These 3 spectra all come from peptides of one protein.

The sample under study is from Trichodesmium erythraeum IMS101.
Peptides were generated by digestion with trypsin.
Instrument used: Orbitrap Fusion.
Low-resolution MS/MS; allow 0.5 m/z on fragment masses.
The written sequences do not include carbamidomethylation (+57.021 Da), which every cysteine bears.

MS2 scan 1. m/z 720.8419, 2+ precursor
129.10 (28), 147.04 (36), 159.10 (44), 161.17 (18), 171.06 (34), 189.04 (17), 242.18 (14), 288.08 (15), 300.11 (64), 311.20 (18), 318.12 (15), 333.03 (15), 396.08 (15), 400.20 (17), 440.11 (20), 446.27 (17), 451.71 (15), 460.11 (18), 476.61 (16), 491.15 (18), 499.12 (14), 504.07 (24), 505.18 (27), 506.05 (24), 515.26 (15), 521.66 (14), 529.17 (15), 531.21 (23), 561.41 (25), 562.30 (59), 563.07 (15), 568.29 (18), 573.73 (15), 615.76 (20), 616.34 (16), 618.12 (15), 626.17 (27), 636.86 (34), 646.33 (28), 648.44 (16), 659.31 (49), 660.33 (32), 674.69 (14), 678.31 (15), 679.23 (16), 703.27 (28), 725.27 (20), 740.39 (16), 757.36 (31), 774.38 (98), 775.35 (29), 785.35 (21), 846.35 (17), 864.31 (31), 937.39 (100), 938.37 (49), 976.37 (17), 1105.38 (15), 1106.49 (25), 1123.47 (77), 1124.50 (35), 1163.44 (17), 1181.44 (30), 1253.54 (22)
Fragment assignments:
147.04 y1 +K
446.27 y4 +GEI
659.31 y6 +GR
774.38 y7 +D
937.39 y8 +Y
1123.47 y9 +W
562.30 y9++
189.04 b2 +TS
318.12 b3 +E
504.07 b4 +W
1181.44 b10
129.10 y1-H2O
242.18 y2-H2O
757.36 y7-NH3
1106.49 y9-NH3
171.06 b2-H2O
300.11 b3-H2O
1163.44 b10-H2O
161.17 a2
159.10 W immonium
775.35 y7 13C
938.37 y8 13C
1124.50 y9 13C
Possible identities:
  TSEWYDGRGEIK [very strong, 99%]

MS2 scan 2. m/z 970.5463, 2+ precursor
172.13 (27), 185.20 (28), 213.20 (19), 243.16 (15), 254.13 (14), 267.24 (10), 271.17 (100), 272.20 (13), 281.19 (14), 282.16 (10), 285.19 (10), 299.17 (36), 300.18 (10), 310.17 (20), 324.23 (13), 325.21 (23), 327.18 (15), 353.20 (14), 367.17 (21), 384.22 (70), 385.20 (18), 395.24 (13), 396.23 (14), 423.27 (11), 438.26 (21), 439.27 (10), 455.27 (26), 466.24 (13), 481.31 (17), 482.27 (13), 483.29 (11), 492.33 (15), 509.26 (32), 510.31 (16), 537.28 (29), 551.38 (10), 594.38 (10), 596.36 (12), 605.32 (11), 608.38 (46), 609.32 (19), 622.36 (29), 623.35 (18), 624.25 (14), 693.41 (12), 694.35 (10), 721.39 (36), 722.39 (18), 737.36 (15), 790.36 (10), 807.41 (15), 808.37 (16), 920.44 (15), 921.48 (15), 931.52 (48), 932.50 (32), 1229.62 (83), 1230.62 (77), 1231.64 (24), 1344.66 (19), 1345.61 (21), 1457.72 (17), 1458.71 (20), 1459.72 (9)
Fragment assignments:
423.27 y3 +IYK
537.28 y4 +N
608.38 y5 +A
721.39 y6 +L
931.52 y8 +PI
1229.62 y11 +PSN
1344.66 y12 +D
1457.72 y13 +L
807.41 y15++ +GV
213.20 b2 +LV
327.18 b3 +N
384.22 b4 +G
483.29 b5 +V
596.36 b6 +L
808.37 b8 +DP
367.17 b4-NH3
466.24 b5-NH3
693.41 b7-H2O
790.36 b8-H2O
185.20 a2
299.17 a3
455.27 a5
310.17 y2 or b3-NH3
385.20 b4 13C
609.32 y5 13C
722.39 y6 13C
932.50 y8 13C
1230.62 y11 13C
Possible identities:
  LVNGVLDPSNPILANIYK [very strong, 99%]

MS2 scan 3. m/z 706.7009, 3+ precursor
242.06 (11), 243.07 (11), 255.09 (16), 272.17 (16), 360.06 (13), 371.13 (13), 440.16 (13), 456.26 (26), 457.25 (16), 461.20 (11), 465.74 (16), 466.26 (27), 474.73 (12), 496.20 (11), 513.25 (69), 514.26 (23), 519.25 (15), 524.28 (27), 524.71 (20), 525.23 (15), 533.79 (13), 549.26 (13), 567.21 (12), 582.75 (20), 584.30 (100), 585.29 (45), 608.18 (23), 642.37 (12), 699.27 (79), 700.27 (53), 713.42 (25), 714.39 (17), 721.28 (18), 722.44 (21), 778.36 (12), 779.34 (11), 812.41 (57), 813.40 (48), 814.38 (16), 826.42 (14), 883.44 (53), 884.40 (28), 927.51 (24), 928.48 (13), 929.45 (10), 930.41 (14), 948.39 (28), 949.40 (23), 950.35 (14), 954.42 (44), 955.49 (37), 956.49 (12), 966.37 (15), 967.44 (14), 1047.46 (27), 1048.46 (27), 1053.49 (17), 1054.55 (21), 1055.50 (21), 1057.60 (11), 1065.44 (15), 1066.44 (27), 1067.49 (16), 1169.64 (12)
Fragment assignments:
272.17 y2 +PR
456.26 y4 +PS
513.25 y5 +G
584.30 y6 +A
699.27 y7 +D
812.41 y8 +I
883.44 y9 +A
954.42 y10 +A
1053.49 y11 +V
461.20 b4
608.18 b5 +M(+15.99)
721.28 b6 +I
778.36 b7 +G
966.37 b9 +TS
1065.44 b10 +V
582.75 b11++ +V
255.09 y2-NH3
496.20 y5-NH3
948.39 b9-H2O
1047.46 b10-H2O
524.28 b10-H2O++
514.26 y5 13C
585.29 y6 13C
884.40 y9 13C
Possible identities:
  TPYVM(+15.99)IGTSVVAAIDAGPSPR [very strong, 99%]

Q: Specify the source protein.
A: 3-dehydroquinate synthase (Tery_2977, Q110D9).

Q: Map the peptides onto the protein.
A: TSEWYDGRGEIK (36-47), LVNGVLDPSNPILANIYK (69-86), TPYVMIGTSVVAAIDAGPSPR (178-198).

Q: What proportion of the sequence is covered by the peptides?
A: In residues: 51 of 449, or 11%.